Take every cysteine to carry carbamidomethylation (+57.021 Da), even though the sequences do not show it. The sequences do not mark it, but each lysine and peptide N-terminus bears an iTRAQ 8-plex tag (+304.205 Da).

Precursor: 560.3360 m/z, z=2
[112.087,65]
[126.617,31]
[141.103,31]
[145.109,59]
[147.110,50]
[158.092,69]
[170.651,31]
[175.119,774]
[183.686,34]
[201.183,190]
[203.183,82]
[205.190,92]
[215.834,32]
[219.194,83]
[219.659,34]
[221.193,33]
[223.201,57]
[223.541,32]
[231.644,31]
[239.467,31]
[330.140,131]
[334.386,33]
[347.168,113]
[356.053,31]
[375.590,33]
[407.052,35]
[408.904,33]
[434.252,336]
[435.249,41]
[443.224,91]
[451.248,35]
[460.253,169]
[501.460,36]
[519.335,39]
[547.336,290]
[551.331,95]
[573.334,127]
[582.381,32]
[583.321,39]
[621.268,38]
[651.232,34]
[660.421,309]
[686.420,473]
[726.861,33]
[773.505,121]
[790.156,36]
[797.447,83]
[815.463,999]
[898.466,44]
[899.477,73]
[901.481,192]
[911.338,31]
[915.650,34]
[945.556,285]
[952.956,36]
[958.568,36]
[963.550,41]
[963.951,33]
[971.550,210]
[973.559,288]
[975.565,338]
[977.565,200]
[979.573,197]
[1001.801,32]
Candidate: EILIDGR (prob. 75%)
Neutral mass: 1118.657 Da
Annotated peaks:
* 175.119 = y1
* 686.420 = y6
* 434.252 = b1
* 660.421 = b3
* 547.336 = b2
* 945.556 = b6
* 460.253 = y4
* 330.140 = y3-17
* 573.334 = y5
* 773.505 = b4
* 347.168 = y3
* 551.331 = p-18(2+)
* 443.224 = y4-17
* 158.092 = y1-17
* 112.087 = imm. R-17
* 435.249 = b1+i

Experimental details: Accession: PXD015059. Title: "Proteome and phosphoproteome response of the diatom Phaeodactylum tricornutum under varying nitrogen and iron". The sample was sourced from Phaeodactylum tricornutum. Experimental condition: material: cells; fraction: fraction 4. Acquisition was done on LTQ Orbitrap Velos.